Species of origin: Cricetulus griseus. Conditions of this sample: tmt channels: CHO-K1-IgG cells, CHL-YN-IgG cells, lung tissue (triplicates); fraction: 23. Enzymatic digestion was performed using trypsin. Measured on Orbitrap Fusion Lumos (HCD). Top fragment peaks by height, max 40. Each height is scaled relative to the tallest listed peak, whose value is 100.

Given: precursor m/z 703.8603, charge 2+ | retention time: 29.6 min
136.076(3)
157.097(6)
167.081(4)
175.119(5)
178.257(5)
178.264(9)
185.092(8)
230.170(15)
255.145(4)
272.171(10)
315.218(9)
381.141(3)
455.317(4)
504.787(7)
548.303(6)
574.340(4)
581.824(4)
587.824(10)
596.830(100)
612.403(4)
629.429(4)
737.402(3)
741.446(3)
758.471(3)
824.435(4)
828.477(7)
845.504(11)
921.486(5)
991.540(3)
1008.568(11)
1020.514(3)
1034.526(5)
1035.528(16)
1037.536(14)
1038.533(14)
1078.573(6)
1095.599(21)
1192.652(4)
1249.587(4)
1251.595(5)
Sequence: (ac)-GDPSYSEK(tmt)PR [0.99]
Modifications: acetylation on the N-terminus and a TMT 6/10/11-plex tag on K8
Formula: C58[13C]4H96N15[15N]O21
Monoisotopic mass: 1405.7040 Da
Precursor error: +1.4 ppm
Matched intensity: 75%
Cleavages seen: 8 of 9
Protein match: Rho GTPase activating protein 6 (Arhgap6, A0A8C2QL86)
Location: 2-11
Precursor neutral mass: 1405.706 Da
Order taken from the database: G1-D2
Labelled peaks: 136.076 -> immonium Y, 157.097 -> internal PS-CO, 167.081 -> internal PS-H2O, 175.119 -> y1, 185.092 -> internal PS, 230.170 -> whole tag, 255.145 -> y2-NH3, 272.171 -> y2, 381.141 -> b4-H2O, 455.317 -> internal K(tmt)P, 504.787 -> y6^2, 548.303 -> y7^2, 574.340 -> internal SEK(tmt), 587.824 -> y8-H2O^2, 596.830 -> y8^2, 612.403 -> y3-NH3, 629.429 -> y3, 737.402 -> internal YSEK(tmt), 741.446 -> y4-NH3, 758.471 -> y4, 828.477 -> y5-NH3, 845.504 -> y5, 921.486 -> internal PSYSEK(tmt), 991.540 -> y6-NH3, 1008.568 -> y6, 1078.573 -> y7-NH3, 1095.599 -> y7, 1192.652 -> y8